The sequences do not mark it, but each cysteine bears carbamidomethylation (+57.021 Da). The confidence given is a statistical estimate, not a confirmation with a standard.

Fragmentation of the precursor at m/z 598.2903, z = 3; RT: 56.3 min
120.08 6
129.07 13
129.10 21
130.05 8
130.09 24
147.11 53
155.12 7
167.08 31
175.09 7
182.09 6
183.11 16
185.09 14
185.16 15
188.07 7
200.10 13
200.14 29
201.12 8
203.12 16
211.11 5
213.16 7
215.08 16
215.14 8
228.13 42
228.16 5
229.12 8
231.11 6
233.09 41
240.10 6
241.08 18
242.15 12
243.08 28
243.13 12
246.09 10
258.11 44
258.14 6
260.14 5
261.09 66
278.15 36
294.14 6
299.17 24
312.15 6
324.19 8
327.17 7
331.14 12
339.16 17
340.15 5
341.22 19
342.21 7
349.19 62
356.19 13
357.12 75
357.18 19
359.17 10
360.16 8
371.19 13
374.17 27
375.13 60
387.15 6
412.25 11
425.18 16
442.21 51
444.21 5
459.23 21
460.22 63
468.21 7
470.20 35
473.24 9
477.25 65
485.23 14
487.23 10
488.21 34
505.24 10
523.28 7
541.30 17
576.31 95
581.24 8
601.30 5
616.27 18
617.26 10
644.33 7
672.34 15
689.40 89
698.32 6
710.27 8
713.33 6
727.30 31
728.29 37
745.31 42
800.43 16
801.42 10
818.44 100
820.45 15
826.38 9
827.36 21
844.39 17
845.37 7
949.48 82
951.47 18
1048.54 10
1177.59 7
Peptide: EMNIQEVMELVQAMK
Confidence: 99%
Monoisotopic mass: 1791.8569 Da | Error: -4.4 ppm | Explained intensity: 78% | Neutral mass: 1791.849 Da | Order not shown by the fragments: E1-M2
Labelled peaks: y1-H2O at 129.10 | y1-NH3 at 130.09 | y1 at 147.11 | int. LV-CO at 185.16 | int. QA at 200.10 | int. NI-CO at 200.14 | int. EV-CO at 201.12 | int. VM-CO at 203.12 | int. EV-H2O at 211.11 | int. LV at 213.16 | int. EL-CO at 215.14 | int. NI at 228.13 | int. EV at 229.12 | int. VM at 231.11 | a2 at 233.09 | int. QE-H2O at 240.10 | int. IQ at 242.15 | b2-H2O at 243.08 | int. EL at 243.13 | int. MN at 246.09 | int. QE at 258.11 | y2-H2O at 260.14 | b2 at 261.09 | y2 at 278.15 | int. VQA at 299.17 | int. QAM at 331.14 | int. QEV-H2O at 339.16 | int. LVQ at 341.22 | y3 at 349.19 | int. NIQ at 356.19 | b3-H2O at 357.12 | int. QEV at 357.18 | int. MNI at 359.17 | int. EVM at 360.16 | int. IQE at 371.19 | int. MEL at 374.17 | b3 at 375.13 | int. LVQA at 412.25 | y4-H2O at 459.23 | y4-NH3 at 460.22 | int. VMEL at 473.24 | y4 at 477.25 | int. NIQE at 485.23 | int. MNIQ at 487.23 | b4 at 488.21 | y5 at 576.31 | b5 at 616.27 | y6 at 689.40 | b6-H2O at 727.30 | b6-NH3 at 728.29 | b6 at 745.31 | y7-H2O at 800.43 | y7 at 818.44 | b7-H2O at 826.38 | b7-NH3 at 827.36 | b7 at 844.39 | y8 at 949.48 | y9 at 1048.54 | y10 at 1177.59

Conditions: Proteins were subjected to digestion with trypsin. Instrument: Orbitrap Exploris 480; fragmentation: HCD.